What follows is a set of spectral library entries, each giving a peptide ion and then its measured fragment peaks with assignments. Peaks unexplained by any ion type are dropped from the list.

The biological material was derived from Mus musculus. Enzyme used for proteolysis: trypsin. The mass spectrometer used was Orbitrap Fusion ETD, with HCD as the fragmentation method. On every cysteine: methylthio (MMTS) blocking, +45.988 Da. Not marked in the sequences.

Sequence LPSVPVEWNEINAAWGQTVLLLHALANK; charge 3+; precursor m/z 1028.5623
129.102 <99> y1-H2O
147.112 <142> y1
159.091 <241> imm W
183.149 <107> a2
280.165 <145> b3-H2O
284.161 <90> internal PSV
298.176 <146> b3
326.171 <96> internal PVE
369.249 <124> a4
379.234 <128> b4-H2O
397.245 <184> b4
516.318 <94> y5
653.372 <169> y6
766.460 <99> y7
879.545 <93> y8
992.623 <163> y9
1091.699 <98> y10
1151.574 <141> b10
1192.749 <103> y11
1335.709 <103> y24-NH3++
1377.824 <270> y13
1431.712 <110> b13-H2O
1449.712 <1000> b13
1563.898 <140> y14
Estimated confidence: 99%

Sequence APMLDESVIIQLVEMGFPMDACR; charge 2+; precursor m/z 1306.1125
120.081 <421> imm F
175.120 <260> y1
395.153 <711> y3
457.214 <818> internal PMLD
528.250 <447> b5
738.274 <1000> y6
744.332 <304> b7
843.395 <332> b8
942.374 <782> y8
956.480 <445> b9
1073.405 <729> y9
1202.453 <651> y10
1301.526 <744> y11
1414.606 <756> y12
1542.665 <956> y13
1655.727 <990> y14
1768.834 <647> y15
1769.834 <804> y15 iso1
Estimated confidence: 99%

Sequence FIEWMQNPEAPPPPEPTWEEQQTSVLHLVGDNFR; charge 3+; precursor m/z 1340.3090
120.080 <106> imm F
227.103 <76> internal PE
233.165 <86> a2
243.108 <78> internal QN
261.160 <78> b2
298.142 <86> internal PEA
316.132 <72> internal EW
390.203 <171> b3
436.231 <256> y3
446.186 <85> internal WMQ
518.260 <163> internal PPPPE
576.282 <116> b4
608.280 <219> y5
707.342 <164> y6
820.430 <140> y7
835.395 <82> b6
949.426 <143> b7
957.497 <241> y8
1070.565 <109> y9
1128.555 <113> y19++
1241.597 <88> y21++
1246.562 <76> b10
1281.615 <106> y22-NH3++
1290.134 <465> y22++
1290.635 <983> y22++ iso1
1330.156 <75> y23-NH3++
1338.667 <321> y23++
1357.720 <87> y12
1378.677 <147> y24-NH3++
1387.189 <1000> y24++
1478.699 <189> y26-NH3++
1535.764 <84> y27++
1842.836 <94> b16-H2O
Estimated confidence: 99%

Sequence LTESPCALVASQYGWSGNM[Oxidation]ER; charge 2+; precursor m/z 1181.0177
136.076 <185> imm Y
175.118 <233> y1
215.139 <213> b2
318.093 <228> internal PCA
431.179 <271> internal PCAL
622.265 <221> y5
645.299 <203> y6-CH4SO
709.294 <287> y6
730.292 <229> b7-H2O
843.378 <164> b8-H2O
861.387 <183> b8
888.400 <334> y8-CH4SO
895.380 <143> y7
1051.464 <356> y9-CH4SO
1115.460 <487> y9
1266.554 <522> y11-CH4SO
1330.548 <617> y11
1337.585 <760> y12-CH4SO
1401.591 <1000> y12
1436.655 <431> y13-CH4SO
1500.657 <415> y13
1613.754 <139> y14
Estimated confidence: 99%

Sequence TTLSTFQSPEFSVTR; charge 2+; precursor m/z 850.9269
120.080 <162> imm F
173.127 <118> internal LS-CO
175.105 <79> a2
175.118 <101> y1
185.090 <244> b2-H2O
187.142 <142> internal TL-CO
201.121 <133> internal LS
203.101 <155> b2
215.137 <200> internal TL
298.174 <246> b3-H2O
462.262 <111> y4
609.328 <134> y5
835.420 <867> y7
922.450 <1000> y8
1032.500 <104> y9-H2O
1033.486 <229> y9-NH3
1050.506 <647> y9
1197.569 <590> y10
1298.615 <350> y11
1367.660 <57> y12-H2O
1368.642 <75> y12-NH3
1385.647 <489> y12
1498.749 <76> y13
Estimated confidence: 99%